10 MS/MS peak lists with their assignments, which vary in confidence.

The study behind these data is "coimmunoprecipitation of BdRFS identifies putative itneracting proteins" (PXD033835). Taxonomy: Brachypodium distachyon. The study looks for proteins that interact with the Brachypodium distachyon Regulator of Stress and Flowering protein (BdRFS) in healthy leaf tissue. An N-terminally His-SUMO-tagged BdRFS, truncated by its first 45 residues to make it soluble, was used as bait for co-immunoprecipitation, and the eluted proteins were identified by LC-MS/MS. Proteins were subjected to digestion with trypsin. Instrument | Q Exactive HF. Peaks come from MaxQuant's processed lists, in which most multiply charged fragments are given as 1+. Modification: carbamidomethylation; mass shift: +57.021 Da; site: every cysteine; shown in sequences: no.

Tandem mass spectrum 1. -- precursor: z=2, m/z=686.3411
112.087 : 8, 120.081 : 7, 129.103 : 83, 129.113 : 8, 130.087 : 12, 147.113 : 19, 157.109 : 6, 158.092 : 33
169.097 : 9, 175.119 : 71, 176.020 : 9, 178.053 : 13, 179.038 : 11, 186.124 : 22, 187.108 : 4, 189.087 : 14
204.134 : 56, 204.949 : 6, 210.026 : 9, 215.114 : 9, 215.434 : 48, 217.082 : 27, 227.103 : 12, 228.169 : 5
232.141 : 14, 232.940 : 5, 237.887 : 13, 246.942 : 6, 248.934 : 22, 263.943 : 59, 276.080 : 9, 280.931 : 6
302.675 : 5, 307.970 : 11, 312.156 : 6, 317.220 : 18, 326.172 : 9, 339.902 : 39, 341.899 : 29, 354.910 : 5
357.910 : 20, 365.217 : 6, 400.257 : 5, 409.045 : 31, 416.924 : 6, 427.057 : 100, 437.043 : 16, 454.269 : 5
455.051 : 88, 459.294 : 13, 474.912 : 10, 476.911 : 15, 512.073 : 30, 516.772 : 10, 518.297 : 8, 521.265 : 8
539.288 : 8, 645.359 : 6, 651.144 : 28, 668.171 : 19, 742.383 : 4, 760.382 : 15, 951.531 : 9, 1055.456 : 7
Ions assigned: no assignments
Peptide call: no reliable match

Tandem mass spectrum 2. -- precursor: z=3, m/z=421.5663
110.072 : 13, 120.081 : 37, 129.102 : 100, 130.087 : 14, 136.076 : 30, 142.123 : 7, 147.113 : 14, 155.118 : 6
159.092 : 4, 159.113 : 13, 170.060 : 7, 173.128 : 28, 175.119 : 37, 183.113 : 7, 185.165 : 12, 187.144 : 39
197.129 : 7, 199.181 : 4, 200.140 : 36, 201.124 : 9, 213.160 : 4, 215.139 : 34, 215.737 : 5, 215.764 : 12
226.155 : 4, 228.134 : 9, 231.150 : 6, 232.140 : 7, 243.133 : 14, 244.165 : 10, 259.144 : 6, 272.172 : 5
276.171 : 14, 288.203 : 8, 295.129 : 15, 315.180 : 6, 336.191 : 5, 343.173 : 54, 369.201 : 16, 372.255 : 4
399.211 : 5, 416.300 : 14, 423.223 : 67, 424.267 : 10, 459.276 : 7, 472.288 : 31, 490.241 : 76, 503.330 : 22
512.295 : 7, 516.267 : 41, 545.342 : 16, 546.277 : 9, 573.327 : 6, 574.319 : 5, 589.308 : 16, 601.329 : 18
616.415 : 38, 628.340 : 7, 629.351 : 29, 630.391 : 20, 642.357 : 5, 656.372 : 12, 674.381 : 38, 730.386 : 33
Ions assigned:
| m/z | ion |
|---|---|
| 147.113 | y1+ |
| 416.300 | y3+ |
| 545.342 | y4+ |
| 674.381 | y5+ |
| 343.173 | b3+ |
| 490.241 | b4+ |
| 589.308 | b5+ |
| 129.102 | y1-H2O+ |
| 130.087 | y1-NH3+ |
| 200.140 | y3-NH3++ |
| 656.372 | y5-H2O+ |
| 315.180 | a3+ |
| 120.081 | immonium F |
Peptide call: RADFVEEIRK (prob. 98%)

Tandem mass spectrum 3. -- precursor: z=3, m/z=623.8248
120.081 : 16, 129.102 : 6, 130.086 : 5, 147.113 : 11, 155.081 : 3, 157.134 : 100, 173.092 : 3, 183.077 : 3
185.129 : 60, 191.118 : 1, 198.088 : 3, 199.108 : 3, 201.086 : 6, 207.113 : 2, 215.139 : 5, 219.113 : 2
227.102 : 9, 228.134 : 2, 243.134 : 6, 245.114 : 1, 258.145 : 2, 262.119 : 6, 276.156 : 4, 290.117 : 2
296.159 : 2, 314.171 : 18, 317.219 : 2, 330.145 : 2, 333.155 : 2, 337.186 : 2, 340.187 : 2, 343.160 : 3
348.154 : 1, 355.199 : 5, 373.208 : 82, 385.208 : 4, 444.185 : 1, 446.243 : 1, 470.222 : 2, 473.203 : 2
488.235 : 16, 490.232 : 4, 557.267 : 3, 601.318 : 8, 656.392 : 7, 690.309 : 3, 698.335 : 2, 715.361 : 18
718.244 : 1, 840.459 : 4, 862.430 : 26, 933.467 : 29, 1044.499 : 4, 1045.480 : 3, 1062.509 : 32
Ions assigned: no assignments
Peptide call: no peptide assigned

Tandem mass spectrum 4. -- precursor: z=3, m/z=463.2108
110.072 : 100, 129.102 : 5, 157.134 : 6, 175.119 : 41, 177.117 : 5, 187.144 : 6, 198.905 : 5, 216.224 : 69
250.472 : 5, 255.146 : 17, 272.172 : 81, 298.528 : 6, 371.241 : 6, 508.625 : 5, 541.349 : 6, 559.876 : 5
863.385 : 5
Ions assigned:
| m/z | ion |
|---|---|
| 175.119 | y1+ |
| 272.172 | y2+ |
| 255.146 | b5++ |
Peptide call: RPASPACTCDPR (prob. 70%)

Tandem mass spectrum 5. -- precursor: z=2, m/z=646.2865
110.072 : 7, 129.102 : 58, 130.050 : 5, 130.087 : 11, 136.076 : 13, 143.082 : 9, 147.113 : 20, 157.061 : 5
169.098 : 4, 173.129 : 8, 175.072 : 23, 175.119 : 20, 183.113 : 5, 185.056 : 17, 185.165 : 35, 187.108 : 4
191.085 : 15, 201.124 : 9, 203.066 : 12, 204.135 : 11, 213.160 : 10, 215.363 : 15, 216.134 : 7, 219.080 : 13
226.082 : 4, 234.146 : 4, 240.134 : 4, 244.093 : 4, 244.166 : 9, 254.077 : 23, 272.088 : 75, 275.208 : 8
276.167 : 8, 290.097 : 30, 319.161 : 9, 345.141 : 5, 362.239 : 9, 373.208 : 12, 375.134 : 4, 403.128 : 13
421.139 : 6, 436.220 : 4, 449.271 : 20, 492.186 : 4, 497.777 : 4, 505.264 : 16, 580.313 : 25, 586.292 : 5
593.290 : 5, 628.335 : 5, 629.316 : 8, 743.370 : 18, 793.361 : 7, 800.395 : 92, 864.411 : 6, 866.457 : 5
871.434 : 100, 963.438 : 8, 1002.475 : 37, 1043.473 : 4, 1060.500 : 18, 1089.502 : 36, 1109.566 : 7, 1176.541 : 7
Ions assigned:
| m/z | ion |
|---|---|
| 147.113 | y1+ |
| 275.208 | y2+ |
| 362.239 | y3+ |
| 449.271 | y4+ |
| 580.313 | y5+ |
| 743.370 | y6+ |
| 800.395 | y7+ |
| 871.434 | y8+ |
| 436.220 | y8++ |
| 1002.475 | y9+ |
| 1089.502 | y10+ |
| 1176.541 | y11+ |
| 203.066 | b2+ |
| 290.097 | b3+ |
| 421.139 | b4+ |
| 129.102 | y1-H2O+ |
| 130.087 | y1-NH3+ |
| 185.056 | b2-H2O+ |
| 272.088 | b3-H2O+ |
| 403.128 | b4-H2O+ |
| 175.072 | a2+ |
| 191.085 | int. SM-CO |
| 216.134 | int. SK |
| 219.080 | int. SM |
| 136.076 | immonium Y |
Peptide call: DSSMAGYMSSKK (prob. 99%)

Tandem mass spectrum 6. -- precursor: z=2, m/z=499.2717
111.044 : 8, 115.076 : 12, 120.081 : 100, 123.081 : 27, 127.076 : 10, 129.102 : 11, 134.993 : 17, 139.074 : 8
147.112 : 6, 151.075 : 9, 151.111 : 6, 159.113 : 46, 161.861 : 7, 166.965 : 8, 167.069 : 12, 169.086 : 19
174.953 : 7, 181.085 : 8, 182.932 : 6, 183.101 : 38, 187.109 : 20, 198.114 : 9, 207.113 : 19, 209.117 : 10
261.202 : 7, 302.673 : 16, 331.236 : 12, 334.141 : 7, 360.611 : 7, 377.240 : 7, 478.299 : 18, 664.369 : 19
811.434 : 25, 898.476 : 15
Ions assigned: no assignments
Peptide call: unidentified

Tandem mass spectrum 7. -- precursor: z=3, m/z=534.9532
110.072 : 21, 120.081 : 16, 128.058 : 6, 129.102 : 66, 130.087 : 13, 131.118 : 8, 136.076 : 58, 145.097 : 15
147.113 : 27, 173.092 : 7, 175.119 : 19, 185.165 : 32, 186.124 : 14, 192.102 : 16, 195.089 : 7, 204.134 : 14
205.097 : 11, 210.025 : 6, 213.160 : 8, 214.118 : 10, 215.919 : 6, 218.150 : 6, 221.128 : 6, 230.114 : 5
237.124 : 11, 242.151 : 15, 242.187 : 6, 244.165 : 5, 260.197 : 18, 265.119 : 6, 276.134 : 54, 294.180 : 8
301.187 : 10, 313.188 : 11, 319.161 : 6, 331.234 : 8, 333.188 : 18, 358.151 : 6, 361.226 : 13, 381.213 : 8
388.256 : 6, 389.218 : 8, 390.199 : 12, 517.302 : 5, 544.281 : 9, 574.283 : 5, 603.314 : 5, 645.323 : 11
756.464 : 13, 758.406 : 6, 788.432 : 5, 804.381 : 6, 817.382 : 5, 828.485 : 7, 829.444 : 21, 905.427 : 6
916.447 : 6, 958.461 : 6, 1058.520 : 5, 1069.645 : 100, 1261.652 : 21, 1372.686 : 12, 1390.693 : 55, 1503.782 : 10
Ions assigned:
| m/z | ion |
|---|---|
| 175.119 | y1+ |
| 333.188 | y3+ |
| 1261.652 | y11+ |
| 1390.693 | y12+ |
| 1503.782 | y13+ |
| 213.160 | b2+ |
| 817.382 | y7-NH3+ |
| 916.447 | y8-NH3+ |
| 1372.686 | y12-H2O+ |
| 185.165 | a2+ |
Peptide call: VIETQVVTERDTGR (prob. 80%)

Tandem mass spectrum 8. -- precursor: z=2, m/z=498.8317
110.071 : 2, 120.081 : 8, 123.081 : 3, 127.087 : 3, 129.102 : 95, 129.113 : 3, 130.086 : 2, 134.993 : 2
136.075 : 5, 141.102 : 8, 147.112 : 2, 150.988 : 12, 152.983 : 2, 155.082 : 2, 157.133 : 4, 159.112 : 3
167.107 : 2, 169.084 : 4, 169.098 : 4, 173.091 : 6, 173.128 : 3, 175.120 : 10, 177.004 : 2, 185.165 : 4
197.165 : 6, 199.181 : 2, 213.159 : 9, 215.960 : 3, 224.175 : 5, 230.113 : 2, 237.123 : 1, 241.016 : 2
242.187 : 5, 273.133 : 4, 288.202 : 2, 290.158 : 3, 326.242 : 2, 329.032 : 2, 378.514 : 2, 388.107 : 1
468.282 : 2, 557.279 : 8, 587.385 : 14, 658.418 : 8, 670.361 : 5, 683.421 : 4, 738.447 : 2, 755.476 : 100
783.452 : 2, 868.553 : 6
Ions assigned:
| m/z | ion |
|---|---|
| 175.120 | y1+ |
| 288.202 | y2+ |
| 755.476 | y6+ |
| 868.553 | y7+ |
| 242.187 | b2+ |
| 738.447 | y6-NH3+ |
| 224.175 | b2-H2O+ |
| 468.282 | int. ELPK |
| 129.113 | immonium R |
Peptide call: KLELPKLR (prob. 40%)

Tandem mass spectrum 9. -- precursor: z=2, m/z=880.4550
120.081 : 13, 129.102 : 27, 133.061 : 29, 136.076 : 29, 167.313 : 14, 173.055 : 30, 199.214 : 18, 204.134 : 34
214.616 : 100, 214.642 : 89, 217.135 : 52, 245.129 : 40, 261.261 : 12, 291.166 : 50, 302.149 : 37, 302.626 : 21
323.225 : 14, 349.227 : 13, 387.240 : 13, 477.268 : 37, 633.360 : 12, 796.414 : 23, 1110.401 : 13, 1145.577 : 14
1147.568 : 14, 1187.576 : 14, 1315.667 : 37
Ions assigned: no assignments
Peptide call: no confident match

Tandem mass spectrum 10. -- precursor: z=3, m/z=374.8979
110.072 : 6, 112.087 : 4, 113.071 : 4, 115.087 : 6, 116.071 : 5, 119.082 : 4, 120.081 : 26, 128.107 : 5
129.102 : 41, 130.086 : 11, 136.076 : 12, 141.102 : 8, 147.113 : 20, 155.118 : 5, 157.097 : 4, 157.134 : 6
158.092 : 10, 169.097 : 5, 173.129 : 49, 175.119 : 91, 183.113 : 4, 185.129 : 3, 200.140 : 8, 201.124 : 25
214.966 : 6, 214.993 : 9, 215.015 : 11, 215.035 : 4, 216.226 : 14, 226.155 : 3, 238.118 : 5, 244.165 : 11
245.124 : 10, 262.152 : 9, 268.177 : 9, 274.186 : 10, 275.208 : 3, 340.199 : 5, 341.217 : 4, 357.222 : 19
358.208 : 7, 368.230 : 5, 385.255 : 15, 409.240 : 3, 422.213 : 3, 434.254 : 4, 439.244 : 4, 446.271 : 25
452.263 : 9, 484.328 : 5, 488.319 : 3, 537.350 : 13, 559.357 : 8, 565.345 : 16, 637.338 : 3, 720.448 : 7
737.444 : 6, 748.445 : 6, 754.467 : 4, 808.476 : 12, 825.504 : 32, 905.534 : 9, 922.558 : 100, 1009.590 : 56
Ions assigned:
| m/z | ion |
|---|---|
| 175.119 | y1+ |
| 385.255 | y3+ |
| 484.328 | y4+ |
| 754.467 | y6+ |
| 825.504 | y7+ |
| 922.558 | y8+ |
| 1009.590 | y9+ |
| 201.124 | b2+ |
| 158.092 | y1-NH3+ |
| 368.230 | y3-NH3+ |
| 737.444 | y6-NH3+ |
| 808.476 | y7-NH3+ |
| 905.534 | y8-NH3+ |
| 183.113 | b2-H2O+ |
| 409.240 | b8-H2O++ |
| 173.129 | a2+ |
| 141.102 | int. PA-CO |
| 169.097 | int. PA |
| 439.244 | int. PANR |
| 112.087 | immonium R-NH3 |
Peptide call: ISPANRVPLR (prob. 95%)